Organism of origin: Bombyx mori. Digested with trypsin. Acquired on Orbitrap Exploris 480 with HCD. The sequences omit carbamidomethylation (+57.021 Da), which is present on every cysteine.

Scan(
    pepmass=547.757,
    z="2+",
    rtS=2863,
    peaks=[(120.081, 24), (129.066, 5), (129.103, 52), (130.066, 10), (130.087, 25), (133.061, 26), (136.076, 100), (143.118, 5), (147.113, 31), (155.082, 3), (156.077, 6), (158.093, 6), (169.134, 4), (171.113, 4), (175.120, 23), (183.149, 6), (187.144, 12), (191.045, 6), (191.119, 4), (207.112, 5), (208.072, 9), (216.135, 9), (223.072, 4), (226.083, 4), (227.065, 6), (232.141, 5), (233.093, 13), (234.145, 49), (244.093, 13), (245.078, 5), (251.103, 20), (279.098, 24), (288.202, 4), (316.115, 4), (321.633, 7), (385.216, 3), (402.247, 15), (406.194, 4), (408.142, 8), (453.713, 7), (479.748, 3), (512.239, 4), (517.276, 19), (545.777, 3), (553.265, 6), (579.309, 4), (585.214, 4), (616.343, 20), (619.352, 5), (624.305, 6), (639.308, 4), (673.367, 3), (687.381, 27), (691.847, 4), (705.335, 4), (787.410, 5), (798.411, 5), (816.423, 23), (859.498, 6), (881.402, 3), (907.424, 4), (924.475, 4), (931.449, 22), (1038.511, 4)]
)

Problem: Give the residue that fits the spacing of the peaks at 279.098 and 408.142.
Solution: The spacing comes out at 129.044. That corresponds to glutamate (E), residue mass 129.043.

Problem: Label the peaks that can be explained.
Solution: 175.120 (y1 +R), 288.202 (y2 +L), 402.247 (y3 +N), 517.276 (y4 +D), 616.343 (y5 +V), 687.381 (y6 +A), 816.423 (y7 +E), 931.449 (y8 +D), 279.098 (b2 +YD), 408.142 (b3 +E), 158.093 (y1-17), 385.216 (y3-17), 798.411 (y7-18), 251.103 (a2), 143.118 (int AV-28), 171.113 (int AV), 227.065 (int DE-18), 245.078 (int DE), 316.115 (int DEA), 136.076 (Imm-Y)

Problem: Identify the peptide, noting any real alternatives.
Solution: YDEAVDNLR [99%]

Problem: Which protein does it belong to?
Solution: Gamma-soluble NSF attachment protein (A0A8R1WPC6), residues 169 to 177.

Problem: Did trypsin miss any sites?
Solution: The peptide contains none.

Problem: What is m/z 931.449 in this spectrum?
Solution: mz=931.449; ion=y8; description=the last 8 residues (DEAVDNLR), charge 1+

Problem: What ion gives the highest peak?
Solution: The ion Imm-Y gives the peak at m/z 136.076; it corresponds to the immonium ion of tyrosine.